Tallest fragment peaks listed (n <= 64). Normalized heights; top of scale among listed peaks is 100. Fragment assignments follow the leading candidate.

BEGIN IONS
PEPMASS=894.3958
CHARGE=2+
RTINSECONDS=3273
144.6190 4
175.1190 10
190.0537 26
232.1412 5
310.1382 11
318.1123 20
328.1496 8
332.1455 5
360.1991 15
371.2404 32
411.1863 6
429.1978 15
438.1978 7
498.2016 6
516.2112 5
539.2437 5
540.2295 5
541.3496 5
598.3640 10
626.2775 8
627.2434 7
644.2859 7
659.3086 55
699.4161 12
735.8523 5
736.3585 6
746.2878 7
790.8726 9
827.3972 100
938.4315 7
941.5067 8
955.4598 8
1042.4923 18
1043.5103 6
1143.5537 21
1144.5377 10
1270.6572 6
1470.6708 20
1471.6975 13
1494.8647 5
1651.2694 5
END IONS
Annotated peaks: 175.1190 y1+ +R, 232.1412 y2+ +G, 360.1991 y3+ +Q, 659.3086 y6+ +PSD, 827.3972 y8+ +PA, 955.4598 y9+ +Q, 1042.4923 y10+ +S, 1143.5537 y11+ +T, 1470.6708 y14+ +PTE, 735.8523 y14++, 190.0537 b1+ +[+42.0106]-M[+15.9949], 318.1123 b2+ +Q, 516.2112 b4+ +PT, 938.4315 y9-NH3+, 790.8726 y15-H2O++, 498.2016 b4-H2O+, 627.2434 b5-H2O+, 310.1382 internal PTE-H2O, 328.1496 internal PTE, 332.1455 internal TET, 429.1978 internal PTET, 644.2859 internal PTETSQ, 736.3585 y14++ M+1
What it could be:
1. [+42.0106]-M[+15.9949]QPTETSQPAPSDQGR 99%
Precursor mass error: -1.2 ppm
Matched intensity: 71%
Cleavages seen: 11 of 15
Precursor neutral mass: 1786.777 Da

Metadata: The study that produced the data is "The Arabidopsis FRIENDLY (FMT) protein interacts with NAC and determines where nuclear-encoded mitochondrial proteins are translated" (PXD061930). organism=Arabidopsis thaliana. The sample: material: seedlings; time: 8 days growth, 6 h biotin labelling; medium: liquid medium; extract: streptavidin-purified biotinylated proteins, on-bead trypsin digest. The protease here was trypsin. The mass spectrometer was Q Exactive Plus.